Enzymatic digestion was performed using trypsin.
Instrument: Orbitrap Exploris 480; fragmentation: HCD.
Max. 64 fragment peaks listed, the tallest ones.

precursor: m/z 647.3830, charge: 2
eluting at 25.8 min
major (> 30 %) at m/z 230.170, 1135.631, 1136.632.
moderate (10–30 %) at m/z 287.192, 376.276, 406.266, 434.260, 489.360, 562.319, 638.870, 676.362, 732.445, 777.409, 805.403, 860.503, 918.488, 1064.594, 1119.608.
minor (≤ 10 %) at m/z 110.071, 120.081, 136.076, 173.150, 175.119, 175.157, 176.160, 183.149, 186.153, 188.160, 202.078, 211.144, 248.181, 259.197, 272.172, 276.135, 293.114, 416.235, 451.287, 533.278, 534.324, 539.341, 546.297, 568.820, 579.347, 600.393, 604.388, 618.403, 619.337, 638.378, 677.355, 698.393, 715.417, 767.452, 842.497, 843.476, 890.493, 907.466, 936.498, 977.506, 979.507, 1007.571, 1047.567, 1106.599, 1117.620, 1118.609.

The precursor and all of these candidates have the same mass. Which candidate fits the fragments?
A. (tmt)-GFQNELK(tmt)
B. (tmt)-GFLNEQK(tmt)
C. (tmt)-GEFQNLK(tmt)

A: (tmt)-GFQNELK(tmt). b and y ions matched to peaks: 12 for A, 6 for B and 7 for C.

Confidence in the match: 99%
Assignments: 120.081 imm. F; 230.170 cleaved tag; 259.197 a1; 276.135 int FQ; 287.192 b1; 376.276 y1; 406.266 a2; 434.260 b2; 489.360 y2; 534.324 a3; 562.319 b3; 600.393 y3-H2O; 618.403 y3; 638.378 prec-H2O++; 638.870 prec-NH3++; 676.362 b4; 715.417 y4-NH3; 732.445 y4; 777.409 a5; 805.403 b5; 842.497 y5-H2O; 843.476 y5-NH3; 860.503 y5; 890.493 a6; 918.488 b6; 1007.571 y6